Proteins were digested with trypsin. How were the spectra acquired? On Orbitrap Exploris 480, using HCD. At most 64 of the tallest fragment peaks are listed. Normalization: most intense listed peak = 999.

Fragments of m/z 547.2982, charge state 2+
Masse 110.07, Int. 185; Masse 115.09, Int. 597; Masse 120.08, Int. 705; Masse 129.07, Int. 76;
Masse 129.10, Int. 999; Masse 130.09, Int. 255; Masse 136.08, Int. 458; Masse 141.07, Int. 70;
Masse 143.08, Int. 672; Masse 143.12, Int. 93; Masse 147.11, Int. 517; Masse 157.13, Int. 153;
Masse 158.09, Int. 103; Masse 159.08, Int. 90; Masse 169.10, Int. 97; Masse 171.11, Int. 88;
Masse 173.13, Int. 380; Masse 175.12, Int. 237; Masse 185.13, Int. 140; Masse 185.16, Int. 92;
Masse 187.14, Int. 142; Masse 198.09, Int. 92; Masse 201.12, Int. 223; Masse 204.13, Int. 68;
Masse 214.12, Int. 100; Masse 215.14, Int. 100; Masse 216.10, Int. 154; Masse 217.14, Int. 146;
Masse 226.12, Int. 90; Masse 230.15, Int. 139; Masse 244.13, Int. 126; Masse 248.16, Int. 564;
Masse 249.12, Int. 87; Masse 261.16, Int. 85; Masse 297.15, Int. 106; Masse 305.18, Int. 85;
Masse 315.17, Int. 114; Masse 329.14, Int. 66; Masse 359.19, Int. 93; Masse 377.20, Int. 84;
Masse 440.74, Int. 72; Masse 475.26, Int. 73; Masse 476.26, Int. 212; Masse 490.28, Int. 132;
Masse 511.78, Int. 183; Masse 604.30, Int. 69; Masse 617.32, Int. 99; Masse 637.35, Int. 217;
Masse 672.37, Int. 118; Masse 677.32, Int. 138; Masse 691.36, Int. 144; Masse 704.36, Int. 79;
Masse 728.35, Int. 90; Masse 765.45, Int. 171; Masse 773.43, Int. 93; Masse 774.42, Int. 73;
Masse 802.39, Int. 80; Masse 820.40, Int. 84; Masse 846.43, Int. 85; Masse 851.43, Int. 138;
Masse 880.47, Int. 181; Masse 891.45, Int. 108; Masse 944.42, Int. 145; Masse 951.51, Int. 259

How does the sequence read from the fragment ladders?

In neutral form, the 2+ precursor at m/z 547.2982 has a mass of 1092.582 Da.

y series, read from the C-terminus, beginning at water plus a proton (19.018):
y1 147.11: +128.09 = K
y2 248.16: +101.05 = T
y3 377.20: +129.04 = E
y4 490.28: +113.08 = L/I
y5 637.35: +147.07 = F
y6 765.45: +128.10 = K
y7 880.47: +115.02 = D
y8 951.51: +71.04 = A
Gap from the last y ion to MH+: 142.08 = maybe A + A

b ladder (N-terminus first), start = proton (1.007):
b2 143.08: +142.07 = maybe A + A
b3 214.12: +71.04 = A
b4 329.14: +115.02 = D
b6 604.30: +275.16 = a gap that could be F + K
b8 846.43: +242.13 = a gap that could be E + L/I, or K + N
Difference between MH+ less water and the last b ion: 229.15 = a gap that could be K + T

That gives <gap 142.07>ADKFLETK; these steps do not settle the rest. Read L as L or I.

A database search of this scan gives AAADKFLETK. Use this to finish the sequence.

142.07 = AA (calculated 142.074)
The peptide's calculated mass is 1092.582 Da.

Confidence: 0.99
Fragment annotation: 147.11 [y1] | 248.16 [y2] | 377.20 [y3] | 490.28 [y4] | 637.35 [y5] | 765.45 [y6] | 880.47 [y7] | 440.74 [y7^2] | 951.51 [y8] | 476.26 [y8^2] | 511.78 [y9^2] | 143.08 [b2] | 214.12 [b3] | 329.14 [b4] | 604.30 [b6] | 846.43 [b8] | 129.10 [y1-H2O] | 130.09 [y1-NH3] | 230.15 [y2-H2O] | 359.19 [y3-H2O] | 115.09 [a2] | 244.13 [int(DK)] | 315.17 [int(ADK)] | 120.08 [imm(F)]